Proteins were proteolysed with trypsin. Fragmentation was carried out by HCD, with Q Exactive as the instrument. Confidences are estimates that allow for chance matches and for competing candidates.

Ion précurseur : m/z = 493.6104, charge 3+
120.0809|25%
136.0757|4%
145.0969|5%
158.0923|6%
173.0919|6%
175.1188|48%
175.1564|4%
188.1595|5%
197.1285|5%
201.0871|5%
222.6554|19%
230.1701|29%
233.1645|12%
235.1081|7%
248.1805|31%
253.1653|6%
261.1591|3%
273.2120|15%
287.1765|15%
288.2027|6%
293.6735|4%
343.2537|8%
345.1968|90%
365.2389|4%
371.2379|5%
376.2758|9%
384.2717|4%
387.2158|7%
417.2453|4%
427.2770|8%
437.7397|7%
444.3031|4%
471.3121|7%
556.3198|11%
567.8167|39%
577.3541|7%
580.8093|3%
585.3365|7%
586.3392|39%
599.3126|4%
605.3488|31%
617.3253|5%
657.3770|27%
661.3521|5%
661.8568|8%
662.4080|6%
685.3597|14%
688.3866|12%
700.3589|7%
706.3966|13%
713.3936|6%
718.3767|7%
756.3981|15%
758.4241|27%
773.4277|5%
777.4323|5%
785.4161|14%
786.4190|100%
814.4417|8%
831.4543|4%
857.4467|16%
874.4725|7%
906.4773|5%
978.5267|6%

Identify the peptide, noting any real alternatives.
[TMT6plex]-N[Deamidated]FITAEELRR
Posterior probability: 99%
Other possibilities: n/a

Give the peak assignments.
mz,ion
120.0809,imm F
145.0969,int TA-CO
158.0923,y1-NH3
173.0919,int TA
175.1188,y1
201.0871,int AE
222.6554,y3 2+
230.1701,tag ion
233.1645,int FI-CO
261.1591,int FI
287.1765,y4 2+
345.1968,b1
387.2158,y6 2+
427.2770,y3-NH3
437.7397,y7 2+
444.3031,y3
556.3198,y4-NH3
567.8167,y9 2+
577.3541,a3
605.3488,b3
685.3597,y5-NH3
688.3866,b4-H2O
706.3966,b4
756.3981,y6-NH3
773.4277,y6
777.4323,b5
857.4467,y7-NH3
874.4725,y7
906.4773,b6

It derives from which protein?
Alpha-actinin-4 (ACTN4, O43707), residues 860 to 869.

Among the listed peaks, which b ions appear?
b1, b3, b4, b5 and b6.